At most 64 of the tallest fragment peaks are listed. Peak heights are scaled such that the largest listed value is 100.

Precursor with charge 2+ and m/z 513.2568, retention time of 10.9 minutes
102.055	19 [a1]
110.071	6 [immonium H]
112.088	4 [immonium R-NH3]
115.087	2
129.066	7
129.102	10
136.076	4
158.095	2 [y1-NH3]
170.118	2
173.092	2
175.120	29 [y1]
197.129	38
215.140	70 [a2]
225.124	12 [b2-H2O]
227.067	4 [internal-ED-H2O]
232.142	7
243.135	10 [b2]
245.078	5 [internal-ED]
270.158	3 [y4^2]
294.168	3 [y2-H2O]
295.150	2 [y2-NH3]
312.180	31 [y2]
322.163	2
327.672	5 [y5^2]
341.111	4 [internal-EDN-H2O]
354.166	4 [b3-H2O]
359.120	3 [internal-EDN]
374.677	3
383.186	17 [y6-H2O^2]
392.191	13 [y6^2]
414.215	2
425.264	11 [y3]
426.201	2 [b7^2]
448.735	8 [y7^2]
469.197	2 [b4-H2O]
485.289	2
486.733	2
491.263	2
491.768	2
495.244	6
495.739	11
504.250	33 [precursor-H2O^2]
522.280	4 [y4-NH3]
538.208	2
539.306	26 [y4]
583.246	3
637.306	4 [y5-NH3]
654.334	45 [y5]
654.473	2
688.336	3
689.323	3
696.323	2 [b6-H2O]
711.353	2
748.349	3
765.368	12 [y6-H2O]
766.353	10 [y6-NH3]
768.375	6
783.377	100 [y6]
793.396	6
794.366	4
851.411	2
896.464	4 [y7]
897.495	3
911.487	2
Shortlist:
#1 EIEDNIHR (almost certain)
Precursor mass error: +5.1 ppm
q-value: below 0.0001
Protein match: Phosphoglucomutase (SAMN02745219_02185, A0A1M6I1P1)
Location: 130-137
Observed mass: 1024.499 Da

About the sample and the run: This one is from Desulfofundulus sp. TPOSR. enzyme=trypsin. The instrument was Orbitrap Exploris 480, and the fragmentation method was HCD.